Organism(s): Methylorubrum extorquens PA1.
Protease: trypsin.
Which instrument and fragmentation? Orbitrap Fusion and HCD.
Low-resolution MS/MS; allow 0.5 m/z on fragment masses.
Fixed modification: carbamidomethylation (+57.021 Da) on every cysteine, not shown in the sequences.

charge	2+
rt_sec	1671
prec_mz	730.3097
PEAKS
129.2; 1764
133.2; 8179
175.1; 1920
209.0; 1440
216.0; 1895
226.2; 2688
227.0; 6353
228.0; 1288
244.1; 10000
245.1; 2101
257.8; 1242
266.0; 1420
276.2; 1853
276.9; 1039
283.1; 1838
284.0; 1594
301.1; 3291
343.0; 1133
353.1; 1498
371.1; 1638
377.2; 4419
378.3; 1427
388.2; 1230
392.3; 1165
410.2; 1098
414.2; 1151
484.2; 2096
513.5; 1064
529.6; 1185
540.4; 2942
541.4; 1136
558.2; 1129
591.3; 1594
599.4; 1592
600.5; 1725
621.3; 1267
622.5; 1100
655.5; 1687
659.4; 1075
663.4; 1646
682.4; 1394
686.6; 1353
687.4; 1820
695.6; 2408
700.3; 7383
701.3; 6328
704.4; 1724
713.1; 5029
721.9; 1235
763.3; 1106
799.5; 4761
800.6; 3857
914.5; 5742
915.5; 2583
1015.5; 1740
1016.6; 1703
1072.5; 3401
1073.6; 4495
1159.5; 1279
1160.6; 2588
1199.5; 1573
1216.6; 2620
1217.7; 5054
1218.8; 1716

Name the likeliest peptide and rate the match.
DQGSGTDVCYTTR [99%]

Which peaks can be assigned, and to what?
175.1: y1 | 216.0: a2 | 226.2: b2-H2O | 227.0: b2-NH3 | 244.1: b2 | 276.2: y2 | 283.1: b3-H2O | 301.1: b3 | 371.1: b4-NH3 | 377.2: y3 | 378.3: y3 isotope | 388.2: b4 | 540.4: y4 | 541.4: y4 isotope | 700.3: y5 | 799.5: y6 | 914.5: y7 | 915.5: y7 isotope | 1015.5: y8 | 1072.5: y9 | 1159.5: y10 | 1199.5: y11-NH3 | 1216.6: y11